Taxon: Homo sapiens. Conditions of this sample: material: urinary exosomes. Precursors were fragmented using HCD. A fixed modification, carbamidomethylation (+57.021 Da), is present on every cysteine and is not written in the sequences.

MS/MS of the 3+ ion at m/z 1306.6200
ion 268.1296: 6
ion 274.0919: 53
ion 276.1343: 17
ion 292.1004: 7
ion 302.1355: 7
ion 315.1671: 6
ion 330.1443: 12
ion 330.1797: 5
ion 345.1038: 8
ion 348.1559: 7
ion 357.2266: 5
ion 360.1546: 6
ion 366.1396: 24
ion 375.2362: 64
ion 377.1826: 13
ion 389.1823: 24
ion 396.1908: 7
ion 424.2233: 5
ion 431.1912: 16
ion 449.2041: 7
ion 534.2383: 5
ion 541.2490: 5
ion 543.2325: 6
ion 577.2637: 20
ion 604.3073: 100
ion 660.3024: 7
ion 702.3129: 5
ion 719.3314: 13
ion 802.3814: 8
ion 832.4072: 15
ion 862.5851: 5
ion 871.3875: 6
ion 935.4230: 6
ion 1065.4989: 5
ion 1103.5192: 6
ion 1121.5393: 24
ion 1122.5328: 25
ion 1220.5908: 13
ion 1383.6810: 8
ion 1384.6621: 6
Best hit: FQTPSYTQPYQ[Deamidated]GSSVTLSTEAFLYVGTMLDGGDLSR
Conf.: 45%
Competing matches: FQTPSYTQPYQGSSVTLSTEAFLYVGTMLDGGDLSR picked at isotope +1 (prob. 35%); FQTPSYTQ[Deamidated]PYQGSSVTLSTEAFLYVGTMLDGGDLSR (prob. 5%)
From protein: Uromodulin (UMOD, P07911)
Fragment annotation (first sequence): 604.31 y6+, 375.24 y3+, 1122.53 y11+ M+1, 1121.54 y11+, 389.18 QPY internal, 577.26 PSYTQ internal, 276.13 b2+, 832.41 y8+, 719.33 y7+, 1220.59 y12+, 377.18 b3+, 330.14 PSY-H2O internal, 345.10 DGGD internal, 348.16 PSY internal, 302.14 TEA internal, 449.20 TPSY internal, 360.15 b3-NH3+, 935.42 b8-H2O+, 1103.52 y11-H2O+, 424.22 FLY internal, 357.23 y3-H2O+, 702.31 y7-NH3+